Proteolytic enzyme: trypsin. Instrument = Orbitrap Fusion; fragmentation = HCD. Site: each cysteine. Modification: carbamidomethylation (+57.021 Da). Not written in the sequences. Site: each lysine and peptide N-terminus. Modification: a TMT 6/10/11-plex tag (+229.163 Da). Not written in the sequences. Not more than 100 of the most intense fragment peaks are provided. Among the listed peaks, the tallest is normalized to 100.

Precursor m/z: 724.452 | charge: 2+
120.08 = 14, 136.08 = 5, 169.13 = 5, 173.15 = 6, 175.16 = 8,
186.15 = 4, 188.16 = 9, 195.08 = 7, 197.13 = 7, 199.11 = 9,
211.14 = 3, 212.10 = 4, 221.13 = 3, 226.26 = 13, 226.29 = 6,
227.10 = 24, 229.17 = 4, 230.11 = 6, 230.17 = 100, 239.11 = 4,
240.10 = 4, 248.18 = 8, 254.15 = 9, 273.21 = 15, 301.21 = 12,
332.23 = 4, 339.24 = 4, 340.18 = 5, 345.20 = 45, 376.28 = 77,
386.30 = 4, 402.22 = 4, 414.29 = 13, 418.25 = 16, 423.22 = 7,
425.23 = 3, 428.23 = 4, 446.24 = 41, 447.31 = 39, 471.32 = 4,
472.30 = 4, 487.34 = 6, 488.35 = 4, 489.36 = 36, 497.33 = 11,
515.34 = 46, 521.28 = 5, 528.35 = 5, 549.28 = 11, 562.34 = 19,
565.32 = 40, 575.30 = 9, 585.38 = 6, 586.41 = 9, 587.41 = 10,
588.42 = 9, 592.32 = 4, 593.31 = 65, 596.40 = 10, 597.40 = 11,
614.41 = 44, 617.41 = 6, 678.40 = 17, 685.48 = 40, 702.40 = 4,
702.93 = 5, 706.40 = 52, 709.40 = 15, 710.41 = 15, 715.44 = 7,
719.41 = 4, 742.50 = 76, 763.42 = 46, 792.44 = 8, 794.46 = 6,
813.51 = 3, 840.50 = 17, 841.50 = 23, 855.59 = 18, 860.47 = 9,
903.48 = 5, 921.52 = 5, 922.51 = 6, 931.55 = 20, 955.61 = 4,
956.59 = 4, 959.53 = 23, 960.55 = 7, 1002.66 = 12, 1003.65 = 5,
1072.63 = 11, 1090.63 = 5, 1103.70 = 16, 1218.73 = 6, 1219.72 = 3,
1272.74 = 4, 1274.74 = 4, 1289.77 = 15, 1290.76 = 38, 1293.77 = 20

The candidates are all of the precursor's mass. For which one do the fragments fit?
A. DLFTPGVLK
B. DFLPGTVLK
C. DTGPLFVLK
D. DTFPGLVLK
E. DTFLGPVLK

It is E, DTFLGPVLK.

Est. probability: 99%
Assignments:
m/z 376.28: y1 +K
m/z 489.36: y2 +L
m/z 685.48: y4 +PV
m/z 742.50: y5 +G
m/z 855.59: y6 +L
m/z 1002.66: y7 +F
m/z 1103.70: y8 +T
m/z 345.20: b1 +D
m/z 446.24: b2 +T
m/z 593.31: b3 +F
m/z 706.40: b4 +L
m/z 763.42: b5 +G
m/z 860.47: b6 +P
m/z 959.53: b7 +V
m/z 1072.63: b8 +L
m/z 428.23: b2-H2O
m/z 575.30: b3-H2O
m/z 418.25: a2
m/z 565.32: a3
m/z 678.40: a4
m/z 931.55: a7
m/z 715.44: parent-H2O^2+
m/z 169.13: int PV-CO
m/z 197.13: int PV
m/z 254.15: int GPV
m/z 120.08: immonium F
m/z 230.17: whole tag